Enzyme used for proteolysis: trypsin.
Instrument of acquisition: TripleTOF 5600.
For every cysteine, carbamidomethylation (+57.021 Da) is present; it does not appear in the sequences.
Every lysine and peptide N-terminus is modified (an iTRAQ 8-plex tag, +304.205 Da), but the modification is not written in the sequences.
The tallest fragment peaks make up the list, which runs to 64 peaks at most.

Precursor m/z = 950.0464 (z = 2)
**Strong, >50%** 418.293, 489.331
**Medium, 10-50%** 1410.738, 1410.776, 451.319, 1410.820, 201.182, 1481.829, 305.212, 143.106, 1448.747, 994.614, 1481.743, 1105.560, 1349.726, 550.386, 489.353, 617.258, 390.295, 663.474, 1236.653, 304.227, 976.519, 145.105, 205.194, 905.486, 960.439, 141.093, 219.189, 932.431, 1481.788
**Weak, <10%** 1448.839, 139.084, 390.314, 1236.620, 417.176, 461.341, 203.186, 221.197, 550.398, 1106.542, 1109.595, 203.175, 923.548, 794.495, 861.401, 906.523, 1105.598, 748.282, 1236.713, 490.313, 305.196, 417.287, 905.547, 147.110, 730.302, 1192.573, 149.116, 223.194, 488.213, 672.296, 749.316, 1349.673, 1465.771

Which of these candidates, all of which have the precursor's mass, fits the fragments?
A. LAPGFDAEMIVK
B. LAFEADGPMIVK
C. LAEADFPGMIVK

A

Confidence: 99%
Annotated peaks:
ion	m/z
intact tag	305.212
a1	390.295
internal-PGFD	417.176
b1	418.293
y1	451.319
a2	461.341
internal-PGFDA	488.213
b2	489.331
y2	550.386
internal-PGFDAE	617.258
y3	663.474
y4	794.495
b6	905.486
y5-H2O	905.547
y5-NH3	906.523
y5	923.548
b8	1105.598
b9	1236.620
b10	1349.726
y10	1410.776
y11	1481.788